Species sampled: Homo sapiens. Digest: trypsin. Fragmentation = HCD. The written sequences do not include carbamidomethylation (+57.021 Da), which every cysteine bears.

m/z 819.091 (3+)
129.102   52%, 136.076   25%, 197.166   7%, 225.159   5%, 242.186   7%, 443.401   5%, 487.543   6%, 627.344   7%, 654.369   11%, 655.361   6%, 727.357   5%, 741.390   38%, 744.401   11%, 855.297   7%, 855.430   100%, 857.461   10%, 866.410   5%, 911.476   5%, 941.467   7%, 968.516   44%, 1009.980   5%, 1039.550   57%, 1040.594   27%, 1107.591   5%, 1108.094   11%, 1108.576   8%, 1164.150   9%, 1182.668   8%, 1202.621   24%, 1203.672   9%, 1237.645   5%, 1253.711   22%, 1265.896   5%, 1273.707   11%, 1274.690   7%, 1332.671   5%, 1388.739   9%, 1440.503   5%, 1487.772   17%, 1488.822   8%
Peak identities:
129.102 → y1-H2O
136.076 → imm. Y
225.159 → b2-NH3
242.186 → b2
627.344 → b11++
654.369 → y5
741.390 → y6
855.430 → y7
968.516 → y8
1039.550 → y9
1202.621 → y10
1487.772 → b13
Call: KLNIARNEQDAYAINSYTRSK
Confidence in the match: highly likely
Modified residues: none | Matched intensity: 63% | Cleavages seen: 7 of 20 | Order taken from the database: K1-L2, N3-A11, Y17-K21